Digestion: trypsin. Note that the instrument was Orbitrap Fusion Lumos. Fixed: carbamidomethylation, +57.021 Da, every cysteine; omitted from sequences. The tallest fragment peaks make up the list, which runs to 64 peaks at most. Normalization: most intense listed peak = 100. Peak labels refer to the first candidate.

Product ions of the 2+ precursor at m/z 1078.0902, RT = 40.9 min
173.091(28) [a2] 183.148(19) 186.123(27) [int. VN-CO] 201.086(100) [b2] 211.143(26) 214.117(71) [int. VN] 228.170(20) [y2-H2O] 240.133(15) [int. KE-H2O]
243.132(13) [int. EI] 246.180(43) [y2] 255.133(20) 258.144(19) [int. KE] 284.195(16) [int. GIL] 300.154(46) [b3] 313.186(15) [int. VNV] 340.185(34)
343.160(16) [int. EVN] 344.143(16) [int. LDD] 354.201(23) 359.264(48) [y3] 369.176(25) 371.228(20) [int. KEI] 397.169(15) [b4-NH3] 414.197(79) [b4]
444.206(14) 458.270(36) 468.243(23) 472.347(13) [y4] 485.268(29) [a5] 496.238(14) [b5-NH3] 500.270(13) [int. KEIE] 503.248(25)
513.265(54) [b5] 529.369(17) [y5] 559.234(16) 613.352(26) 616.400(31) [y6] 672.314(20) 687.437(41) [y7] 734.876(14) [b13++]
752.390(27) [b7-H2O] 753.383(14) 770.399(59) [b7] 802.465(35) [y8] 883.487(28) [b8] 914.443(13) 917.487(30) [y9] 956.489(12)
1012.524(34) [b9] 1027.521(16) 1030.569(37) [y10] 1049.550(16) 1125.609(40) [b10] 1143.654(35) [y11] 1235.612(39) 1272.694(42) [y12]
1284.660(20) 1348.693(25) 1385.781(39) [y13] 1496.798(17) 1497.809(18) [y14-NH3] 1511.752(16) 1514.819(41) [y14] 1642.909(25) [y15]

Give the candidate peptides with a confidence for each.
AEVNVKEIELLDDASGILVK
Match confidence: firm, 99%

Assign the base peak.
m/z 201.086, ion b2, the first 2 residues (AE), charge 1+.